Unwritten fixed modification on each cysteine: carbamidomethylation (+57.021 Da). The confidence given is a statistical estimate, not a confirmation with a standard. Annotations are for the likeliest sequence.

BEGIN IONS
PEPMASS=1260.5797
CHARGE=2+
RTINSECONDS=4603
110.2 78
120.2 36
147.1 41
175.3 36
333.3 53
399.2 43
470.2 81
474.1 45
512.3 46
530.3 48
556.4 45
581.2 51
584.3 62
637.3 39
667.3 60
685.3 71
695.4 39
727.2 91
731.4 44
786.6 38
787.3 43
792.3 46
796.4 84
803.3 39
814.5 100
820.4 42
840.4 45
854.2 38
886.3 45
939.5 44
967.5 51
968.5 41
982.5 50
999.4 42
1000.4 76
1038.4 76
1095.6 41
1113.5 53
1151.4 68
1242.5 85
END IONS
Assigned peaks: H immonium 110.2 | F immonium 120.2 | y1 147.1 | y3 333.3 | y4 470.2 | y11++ 685.3 | y6 727.2 | a7 792.3 | b7-NH3 803.3 | b7 820.4 | y7 840.4 | b9 1038.4 | b10 1151.4
Shortlist: {"GFFGCNHFALTNQWLEQHGEK": "90%"}
Calculated monoisotopic mass: 2519.1441 Da
Share of listed intensity explained: 36%
Order taken from the database: G1-H7, F8-A9, T11-W14, E16-Q17, G19-E20

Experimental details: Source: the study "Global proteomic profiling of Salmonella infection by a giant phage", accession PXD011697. Species of origin: Salmonella phage SPN3US. The sample: material: cells; medium: M9CA medium with glucose. Proteins were proteolysed with trypsin. The spectra were recorded on Orbitrap Fusion Lumos. Fragments were measured at unit resolution, so match them within 0.5 m/z.